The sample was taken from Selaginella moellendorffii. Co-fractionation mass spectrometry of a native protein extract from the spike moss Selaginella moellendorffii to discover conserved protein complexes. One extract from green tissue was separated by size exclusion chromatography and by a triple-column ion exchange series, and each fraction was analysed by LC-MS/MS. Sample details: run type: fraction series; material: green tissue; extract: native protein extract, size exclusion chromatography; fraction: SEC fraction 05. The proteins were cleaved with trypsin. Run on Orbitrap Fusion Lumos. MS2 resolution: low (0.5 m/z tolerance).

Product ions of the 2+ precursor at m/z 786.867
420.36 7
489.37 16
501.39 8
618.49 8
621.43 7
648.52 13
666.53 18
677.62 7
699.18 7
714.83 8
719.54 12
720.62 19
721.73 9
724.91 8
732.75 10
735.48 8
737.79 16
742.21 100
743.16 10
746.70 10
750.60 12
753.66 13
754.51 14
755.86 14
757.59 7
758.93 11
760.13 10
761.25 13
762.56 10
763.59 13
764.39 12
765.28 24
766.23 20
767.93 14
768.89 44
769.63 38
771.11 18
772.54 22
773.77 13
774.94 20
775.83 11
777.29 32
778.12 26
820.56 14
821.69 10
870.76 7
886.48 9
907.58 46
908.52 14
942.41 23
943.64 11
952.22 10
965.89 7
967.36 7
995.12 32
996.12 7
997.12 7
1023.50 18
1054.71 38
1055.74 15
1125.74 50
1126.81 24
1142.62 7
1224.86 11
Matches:
  GSGFVAFSTTEEANR 99%
Matched intensity: 30%
Marked peaks:
489.37: y4+
618.49: y5+ +E
719.54: y6+ +T
820.56: y7+ +T
907.58: y8+ +S
1054.71: y9+ +F
1125.74: y10+ +A
1224.86: y11+ +V
666.53: b7+
753.66: b8+ +S
677.62: y12-H2O++
501.39: b6-H2O+
648.52: b7-H2O+
735.48: b8-H2O+
420.36: a5+
908.52: y8+ iso1
1055.74: y9+ iso1
1126.81: y10+ iso1